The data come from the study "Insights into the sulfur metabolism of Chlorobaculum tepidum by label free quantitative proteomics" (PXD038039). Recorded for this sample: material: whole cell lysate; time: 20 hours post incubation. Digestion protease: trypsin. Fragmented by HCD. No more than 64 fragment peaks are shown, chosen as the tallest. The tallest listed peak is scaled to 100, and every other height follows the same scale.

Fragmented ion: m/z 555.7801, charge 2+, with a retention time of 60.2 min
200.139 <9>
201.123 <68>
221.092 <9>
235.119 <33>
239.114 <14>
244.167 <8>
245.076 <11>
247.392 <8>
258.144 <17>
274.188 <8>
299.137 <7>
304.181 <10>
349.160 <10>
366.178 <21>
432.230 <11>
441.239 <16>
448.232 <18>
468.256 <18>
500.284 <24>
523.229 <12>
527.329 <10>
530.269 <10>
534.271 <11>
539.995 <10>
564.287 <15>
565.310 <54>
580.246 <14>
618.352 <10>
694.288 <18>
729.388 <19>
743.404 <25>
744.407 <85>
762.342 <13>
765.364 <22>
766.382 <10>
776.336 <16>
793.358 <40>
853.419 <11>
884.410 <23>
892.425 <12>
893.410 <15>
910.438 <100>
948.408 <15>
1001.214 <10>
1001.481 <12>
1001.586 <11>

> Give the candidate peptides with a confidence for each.
SLGSSNPHNVV
Posterior probability: 99%

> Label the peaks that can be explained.
b_2 at 201.123, b_3 at 258.144, int SNP at 299.137, int NPH at 349.160, int PHNV at 448.232, y_4 at 468.256, y_5 at 565.310, y_7 at 766.382, y_8 at 853.419, y_9-H2O at 892.425, y_9-NH3 at 893.410, y_9 at 910.438